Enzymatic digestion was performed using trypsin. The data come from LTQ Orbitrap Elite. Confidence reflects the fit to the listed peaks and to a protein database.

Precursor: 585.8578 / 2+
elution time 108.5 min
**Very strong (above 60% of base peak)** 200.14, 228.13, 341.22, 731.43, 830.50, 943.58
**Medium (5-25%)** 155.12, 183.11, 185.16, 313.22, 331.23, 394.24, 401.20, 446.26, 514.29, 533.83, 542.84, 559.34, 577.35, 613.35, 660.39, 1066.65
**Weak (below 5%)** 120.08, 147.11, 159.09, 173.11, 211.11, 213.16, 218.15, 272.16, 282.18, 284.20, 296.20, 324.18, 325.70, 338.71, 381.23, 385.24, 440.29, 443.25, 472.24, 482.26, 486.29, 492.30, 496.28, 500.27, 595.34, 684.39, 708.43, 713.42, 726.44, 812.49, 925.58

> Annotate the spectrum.
147.11 = y1, 200.14 = a2, 211.11 = b2-NH3, 228.13 = b2, 272.16 = int(VAT), 284.20 = int(LVA), 313.22 = a3, 341.22 = b3, 385.24 = int(LVAT), 401.20 = int(ATLD), 440.29 = b4, 443.25 = int(TLDL), 446.26 = y4, 559.34 = y5, 595.34 = b6-NH3, 660.39 = y6, 708.43 = b7-NH3, 713.42 = y7-H2O, 731.43 = y7, 812.49 = y8-H2O, 830.50 = y8, 925.58 = y9-H2O, 943.58 = y9

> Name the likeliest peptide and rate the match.
  NLLVATLDLAK (confidence 0.99)

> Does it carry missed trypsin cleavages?
Count: 0.